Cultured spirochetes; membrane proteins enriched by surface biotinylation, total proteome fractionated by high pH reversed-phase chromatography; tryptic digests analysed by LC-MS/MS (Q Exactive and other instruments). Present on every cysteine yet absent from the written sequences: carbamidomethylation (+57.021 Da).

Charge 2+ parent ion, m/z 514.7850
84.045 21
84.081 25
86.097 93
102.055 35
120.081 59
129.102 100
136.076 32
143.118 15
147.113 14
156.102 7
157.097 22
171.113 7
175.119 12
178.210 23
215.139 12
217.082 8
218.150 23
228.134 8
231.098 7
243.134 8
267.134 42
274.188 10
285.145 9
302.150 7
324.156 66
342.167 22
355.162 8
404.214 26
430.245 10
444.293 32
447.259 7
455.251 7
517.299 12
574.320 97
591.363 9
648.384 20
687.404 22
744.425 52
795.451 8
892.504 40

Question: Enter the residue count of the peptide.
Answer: Peptide length = 9 residues.

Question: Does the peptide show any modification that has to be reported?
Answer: Yes, namely acetylation on the N-terminus.

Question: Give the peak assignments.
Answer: {"147.113": "y1 +K", "687.404": "y6", "744.425": "y7 +G", "156.102": "b1 +(+42.01)-I", "285.145": "b2 +E", "342.167": "b3 +G", "129.102": "y1-H2O", "267.134": "b2-H2O", "324.156": "b3-H2O", "84.045": "immonium E-H2O", "84.081": "immonium K-NH3", "86.097": "immonium L/I", "102.055": "immonium E"}

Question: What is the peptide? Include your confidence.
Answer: {"(+42.01)-IEGNEIALK": 0.98}

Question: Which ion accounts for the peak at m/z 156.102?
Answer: At m/z 156.102 the ion is b1, which denotes the first residue (I), charge 1+.

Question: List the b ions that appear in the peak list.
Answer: b1, b2 and b3.

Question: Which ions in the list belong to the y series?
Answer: y1, y6 and y7.

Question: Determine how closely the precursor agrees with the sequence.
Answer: Compared with the calculated m/z (514.7848), the error amounts to +0.5 ppm.